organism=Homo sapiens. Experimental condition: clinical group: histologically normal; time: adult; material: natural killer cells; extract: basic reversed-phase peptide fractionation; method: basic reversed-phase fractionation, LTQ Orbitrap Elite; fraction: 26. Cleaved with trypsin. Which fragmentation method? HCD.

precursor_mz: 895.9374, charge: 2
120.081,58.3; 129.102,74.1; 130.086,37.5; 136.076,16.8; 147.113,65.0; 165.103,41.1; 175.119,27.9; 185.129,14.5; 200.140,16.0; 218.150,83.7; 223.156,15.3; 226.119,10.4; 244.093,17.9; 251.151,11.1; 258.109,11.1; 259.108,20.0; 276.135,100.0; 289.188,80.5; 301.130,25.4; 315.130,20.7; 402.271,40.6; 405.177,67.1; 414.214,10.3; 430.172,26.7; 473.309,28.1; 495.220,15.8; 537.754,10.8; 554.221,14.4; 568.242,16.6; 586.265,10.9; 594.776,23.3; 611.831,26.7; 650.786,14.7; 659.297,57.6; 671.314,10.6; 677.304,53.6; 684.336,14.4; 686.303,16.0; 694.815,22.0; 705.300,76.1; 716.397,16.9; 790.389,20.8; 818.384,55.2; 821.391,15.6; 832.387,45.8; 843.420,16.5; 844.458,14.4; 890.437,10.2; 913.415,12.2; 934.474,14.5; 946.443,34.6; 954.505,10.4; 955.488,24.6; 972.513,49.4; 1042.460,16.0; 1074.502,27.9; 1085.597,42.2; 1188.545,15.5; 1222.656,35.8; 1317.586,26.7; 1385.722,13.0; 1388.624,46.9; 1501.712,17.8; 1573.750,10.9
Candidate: FQEYHIQQNEALAAK as its M+1 isotope (0.90)
Formula: C80H120N22O25
Matched intensity: 85%
Bonds covered: 13 of 14
Taxon: Homo sapiens
Precursor neutral mass: 1789.860 Da (M+1 peak)
Order not shown by the fragments: F1-Q2
Annotation: b2 (276.135), y2 (218.150), y3 (289.188), b5 (705.300), y1-H2O (129.102), b3 (405.177), y1 (147.113), F immonium (120.081), b10 2+ (659.297), b6 (818.384), a5 (677.304), y9 (972.513), b11 (1388.624), y10 (1085.597), y4 (402.271), y1-NH3 (130.086), y11 (1222.656), b7 (946.443), y5 (473.309), b8 (1074.502), internal-EYH (430.172), y11 2+ (611.831), b10 (1317.586), internal-YH (301.130), y9-NH3 (955.488), b9 2+ (594.776), b11 2+ (694.815), a6 (790.389), internal-NEA (315.130), b2-NH3 (259.108), internal-NE (244.093), b12 (1501.712), y7 (716.397), Y immonium (136.076), b4 (568.242), y2-H2O (200.140), b11-NH3 2+ (686.303), b9 (1188.545), internal-HI-CO (223.156), b10-NH3 2+ (650.786), internal-AL (185.129), y8 (844.458), y12 (1385.722), internal-HI (251.151), internal-QE (258.109), b9-NH3 2+ (586.265), b8 2+ (537.754), y9-H2O (954.505), y8-NH3 2+ (414.214)